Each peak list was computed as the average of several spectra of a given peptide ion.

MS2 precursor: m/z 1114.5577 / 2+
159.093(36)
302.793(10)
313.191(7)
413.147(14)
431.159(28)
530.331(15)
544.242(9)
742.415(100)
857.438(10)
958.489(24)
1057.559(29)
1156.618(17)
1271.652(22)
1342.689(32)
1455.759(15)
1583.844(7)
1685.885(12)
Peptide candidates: {"EDWLTQLADVVTDPDELLR": "99%"}
Modified residues: none
Elemental formula: C98H154N24O35
Explained intensity: 94%
Bonds covered: 12 of 18
Species: Escherichia coli
Residues whose order the peaks leave open: E1-W3, P14-D15, E16-R19
Annotation:
159.093(36) imm(W)
302.793(10) ?
313.191(7) int. QLA
413.147(14) b3-18
431.159(28) b3
530.331(15) y4
544.242(9) b4
742.415(100) y6
857.438(10) y7
958.489(24) y8
1057.559(29) y9
1156.618(17) y10
1271.652(22) y11
1342.689(32) y12
1455.759(15) y13
1583.844(7) y14
1685.885(12) ?

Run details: The specimen is from Escherichia coli. How were the ions fragmented? By HCD.